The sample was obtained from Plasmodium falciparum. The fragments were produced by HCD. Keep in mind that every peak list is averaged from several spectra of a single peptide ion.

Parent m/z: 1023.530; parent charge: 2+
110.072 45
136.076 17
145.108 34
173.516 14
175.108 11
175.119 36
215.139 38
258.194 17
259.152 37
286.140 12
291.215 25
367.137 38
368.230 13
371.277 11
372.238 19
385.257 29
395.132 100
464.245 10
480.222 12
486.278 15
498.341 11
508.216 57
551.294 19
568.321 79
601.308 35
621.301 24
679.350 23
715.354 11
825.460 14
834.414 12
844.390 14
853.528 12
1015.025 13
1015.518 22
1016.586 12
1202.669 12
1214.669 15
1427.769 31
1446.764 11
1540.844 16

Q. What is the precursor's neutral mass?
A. 2045.045 Da. Working: subtract the proton mass 1.00728 from the m/z, then multiply by 2.

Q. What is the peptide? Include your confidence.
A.
1. [+144.1021]-NLNDNEWYNLQLPLR	near certain

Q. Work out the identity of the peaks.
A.
- 259.152: b1
- 175.119: y1
- 601.308: b4
- 145.108: whole tag
- 1427.769: y11-H2O
- 385.257: y3
- 1015.518: prec-NH3^2+ isotope
- 372.238: b2
- 136.076: imm(Y)
- 486.278: b3
- 844.390: b6
- 1015.025: prec-NH3^2+
- 368.230: y3-NH3
- 1016.586: y8
- 1202.669: y9
- 853.528: y7
- 498.341: y4
- 715.354: b5

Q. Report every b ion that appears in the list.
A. b1, b2, b3, b4, b5 and b6.

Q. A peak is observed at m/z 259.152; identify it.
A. Ion b1 is the peak at m/z 259.152: the first residue (N), charge 1+.

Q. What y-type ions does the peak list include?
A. y1, y3, y4, y7, y8 and y9.